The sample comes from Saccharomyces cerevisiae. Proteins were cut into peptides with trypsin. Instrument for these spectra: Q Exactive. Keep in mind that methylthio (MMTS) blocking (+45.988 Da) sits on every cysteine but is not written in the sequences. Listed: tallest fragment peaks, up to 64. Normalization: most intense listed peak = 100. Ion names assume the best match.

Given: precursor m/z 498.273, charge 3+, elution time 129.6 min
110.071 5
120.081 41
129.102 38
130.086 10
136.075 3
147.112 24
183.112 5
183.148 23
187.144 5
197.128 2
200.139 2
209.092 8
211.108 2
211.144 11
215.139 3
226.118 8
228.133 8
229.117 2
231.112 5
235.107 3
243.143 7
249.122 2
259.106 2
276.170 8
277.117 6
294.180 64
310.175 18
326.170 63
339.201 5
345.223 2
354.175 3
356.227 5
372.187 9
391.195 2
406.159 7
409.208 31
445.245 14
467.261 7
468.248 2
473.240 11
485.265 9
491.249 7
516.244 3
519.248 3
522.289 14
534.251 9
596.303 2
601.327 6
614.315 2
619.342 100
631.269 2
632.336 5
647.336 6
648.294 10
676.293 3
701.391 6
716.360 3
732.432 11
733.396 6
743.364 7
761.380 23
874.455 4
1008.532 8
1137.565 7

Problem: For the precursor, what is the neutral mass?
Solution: From (m/z − 1.00728) × 3 we get 1491.797 Da.

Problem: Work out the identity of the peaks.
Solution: Imm-F at 120.08; y1-H2O+ at 129.10; y1-NH3+ at 130.09; y1+ at 147.11; int(LP-CO) at 183.15; a2+ at 200.14; b2-NH3+ at 211.11; int(LP) at 211.14; b2+ at 228.13; int(ID) at 229.12; b4++ at 243.14; int(EF-CO) at 249.12; int(EF-H2O) at 259.11; y2-H2O+ at 276.17; int(EF) at 277.12; y2+ at 294.18; y5++ at 310.18; int(PID) at 326.17; b3-NH3+ at 339.20; b3+ at 356.23; b6-H2O++ at 372.19; y3-H2O+ at 391.20; int(EFE) at 406.16; y3+ at 409.21; b4-H2O+ at 467.26; b4-NH3+ at 468.25; int(PIDF) at 473.24; b4+ at 485.27; y4+ at 522.29; int(KEFE) at 534.25; y5-H2O+ at 601.33; b5-H2O+ at 614.32; y5+ at 619.34; b5+ at 632.34; y6+ at 732.43; b6-H2O+ at 743.36; b6+ at 761.38; b7+ at 874.46; y8+ at 1008.53; y9+ at 1137.57

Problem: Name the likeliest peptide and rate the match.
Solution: INKEFELPIDFK - confident

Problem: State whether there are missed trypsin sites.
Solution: No cut occurred after K3, so the count is 1.